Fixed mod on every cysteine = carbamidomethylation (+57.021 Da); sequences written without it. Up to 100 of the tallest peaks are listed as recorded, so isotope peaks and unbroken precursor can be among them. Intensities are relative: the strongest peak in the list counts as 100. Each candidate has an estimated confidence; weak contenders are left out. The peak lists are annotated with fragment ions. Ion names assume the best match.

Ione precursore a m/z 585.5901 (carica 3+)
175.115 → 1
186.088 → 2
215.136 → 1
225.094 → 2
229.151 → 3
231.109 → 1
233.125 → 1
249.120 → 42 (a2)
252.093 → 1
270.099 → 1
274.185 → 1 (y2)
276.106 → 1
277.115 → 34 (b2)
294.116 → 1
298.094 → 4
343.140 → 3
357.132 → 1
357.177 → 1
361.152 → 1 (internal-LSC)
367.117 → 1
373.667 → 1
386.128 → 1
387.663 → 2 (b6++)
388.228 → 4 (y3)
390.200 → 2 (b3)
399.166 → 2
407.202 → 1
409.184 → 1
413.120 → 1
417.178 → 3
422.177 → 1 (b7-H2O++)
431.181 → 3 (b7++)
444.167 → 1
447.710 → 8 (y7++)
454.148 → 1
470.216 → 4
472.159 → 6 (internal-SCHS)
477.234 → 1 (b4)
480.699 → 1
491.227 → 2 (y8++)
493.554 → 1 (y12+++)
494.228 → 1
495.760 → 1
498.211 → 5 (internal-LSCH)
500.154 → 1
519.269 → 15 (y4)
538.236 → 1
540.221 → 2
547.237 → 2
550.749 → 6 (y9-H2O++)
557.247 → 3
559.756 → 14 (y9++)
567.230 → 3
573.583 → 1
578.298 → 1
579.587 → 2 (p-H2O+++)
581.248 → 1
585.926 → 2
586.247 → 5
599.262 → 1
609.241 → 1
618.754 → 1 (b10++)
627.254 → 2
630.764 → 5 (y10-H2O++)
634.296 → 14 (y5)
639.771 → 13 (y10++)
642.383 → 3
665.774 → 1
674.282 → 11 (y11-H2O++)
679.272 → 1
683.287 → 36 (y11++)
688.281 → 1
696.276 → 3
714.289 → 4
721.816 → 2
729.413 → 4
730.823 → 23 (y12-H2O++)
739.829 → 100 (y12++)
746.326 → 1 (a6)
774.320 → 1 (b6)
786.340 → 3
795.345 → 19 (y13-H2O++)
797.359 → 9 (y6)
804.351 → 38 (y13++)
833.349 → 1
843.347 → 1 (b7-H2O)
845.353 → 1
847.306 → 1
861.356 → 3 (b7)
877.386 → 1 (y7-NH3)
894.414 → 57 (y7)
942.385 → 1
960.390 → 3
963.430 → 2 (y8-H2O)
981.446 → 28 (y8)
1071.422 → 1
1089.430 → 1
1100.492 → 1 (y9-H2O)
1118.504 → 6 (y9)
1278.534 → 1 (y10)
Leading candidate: FELSCHSPYDMNVR
Confidence in the match: secure, 99%
PTMs: only the fixed ones
Theoretical neutral mass: 1753.7552 Da
Precursor mass error: -3.8 ppm
Explained intensity: 84%
Bond coverage: 12 of 13
Species: Pseudomonas phage
Residues whose order the peaks leave open: V13-R14

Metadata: Sample source (organism): Pseudomonas phage LUZ19. Digestion was done with trypsin. The data come from impact II.